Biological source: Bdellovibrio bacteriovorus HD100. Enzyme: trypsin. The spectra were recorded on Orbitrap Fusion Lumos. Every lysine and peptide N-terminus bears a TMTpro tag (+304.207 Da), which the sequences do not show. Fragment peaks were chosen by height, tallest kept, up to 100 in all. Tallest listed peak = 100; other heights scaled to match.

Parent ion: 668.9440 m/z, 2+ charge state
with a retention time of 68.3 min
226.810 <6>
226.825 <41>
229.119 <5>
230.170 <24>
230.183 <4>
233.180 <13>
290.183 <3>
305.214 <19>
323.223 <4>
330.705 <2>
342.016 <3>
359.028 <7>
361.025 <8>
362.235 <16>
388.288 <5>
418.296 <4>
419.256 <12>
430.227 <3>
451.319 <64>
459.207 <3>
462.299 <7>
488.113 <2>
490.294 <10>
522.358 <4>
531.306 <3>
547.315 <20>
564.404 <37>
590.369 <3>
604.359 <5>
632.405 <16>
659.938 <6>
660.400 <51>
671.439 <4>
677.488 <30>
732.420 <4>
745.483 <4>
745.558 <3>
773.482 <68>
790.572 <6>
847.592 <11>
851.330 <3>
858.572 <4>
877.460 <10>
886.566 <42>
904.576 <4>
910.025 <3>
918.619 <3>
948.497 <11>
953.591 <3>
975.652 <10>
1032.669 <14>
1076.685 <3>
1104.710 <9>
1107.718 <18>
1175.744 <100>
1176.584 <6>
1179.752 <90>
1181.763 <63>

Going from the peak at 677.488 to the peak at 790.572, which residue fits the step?
The match is leucine or isoleucine (L/I): gap 113.084, residue mass 113.084.

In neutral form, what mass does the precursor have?
1335.873 Da, where the mass equals 2 times (m/z − 1.00728).

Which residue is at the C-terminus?
K (lysine).

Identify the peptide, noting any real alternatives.
GGAGLLLK (99%)

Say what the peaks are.
305.214 -> intact tag; 362.235 -> b1; 419.256 -> b2; 451.319 -> y1; 462.299 -> a3; 490.294 -> b3; 547.315 -> b4; 564.404 -> y2; 632.405 -> a5; 659.938 -> p-H2O 2+; 660.400 -> b5; 677.488 -> y3; 745.483 -> a6; 773.482 -> b6; 790.572 -> y4; 847.592 -> y5; 858.572 -> a7; 886.566 -> b7; 975.652 -> y7

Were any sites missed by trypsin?
It has none.